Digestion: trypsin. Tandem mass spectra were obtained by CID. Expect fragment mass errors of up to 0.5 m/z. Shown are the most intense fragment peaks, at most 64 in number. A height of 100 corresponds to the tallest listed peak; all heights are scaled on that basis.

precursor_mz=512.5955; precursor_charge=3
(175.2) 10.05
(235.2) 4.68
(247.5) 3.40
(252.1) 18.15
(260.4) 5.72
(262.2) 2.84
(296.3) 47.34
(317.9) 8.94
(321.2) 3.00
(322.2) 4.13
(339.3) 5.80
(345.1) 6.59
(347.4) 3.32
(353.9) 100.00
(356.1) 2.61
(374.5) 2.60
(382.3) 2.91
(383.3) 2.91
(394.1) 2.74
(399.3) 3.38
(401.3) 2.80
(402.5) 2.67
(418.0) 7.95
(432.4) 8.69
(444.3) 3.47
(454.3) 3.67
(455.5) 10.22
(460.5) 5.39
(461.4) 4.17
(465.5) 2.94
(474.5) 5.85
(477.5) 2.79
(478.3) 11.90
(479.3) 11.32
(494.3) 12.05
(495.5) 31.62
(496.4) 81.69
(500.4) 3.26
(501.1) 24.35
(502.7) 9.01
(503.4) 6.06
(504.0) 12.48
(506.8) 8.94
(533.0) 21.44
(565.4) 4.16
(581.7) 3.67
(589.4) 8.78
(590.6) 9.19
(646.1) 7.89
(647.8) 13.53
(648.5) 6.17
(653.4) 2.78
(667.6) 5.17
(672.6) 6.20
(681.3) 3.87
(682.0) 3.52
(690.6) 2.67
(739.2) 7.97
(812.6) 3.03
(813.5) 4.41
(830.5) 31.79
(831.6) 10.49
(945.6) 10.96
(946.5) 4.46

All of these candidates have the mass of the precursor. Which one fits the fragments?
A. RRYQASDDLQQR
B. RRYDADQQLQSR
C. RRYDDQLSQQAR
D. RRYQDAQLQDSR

C fits best. b and y ions matched: 4 for A, 8 for B, 15 for C and 4 for D.

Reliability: near certain
Ions assigned: y1+ = 175.2 | b4++ = 296.3 | b5++ = 353.9 | p-H2O+++ = 506.8 | y5+ = 589.4 | y7-NH3+ = 813.5 | y7+ = 830.5 | y7+ M+1 = 831.6 | y8+ = 945.6 | y8+ M+1 = 946.5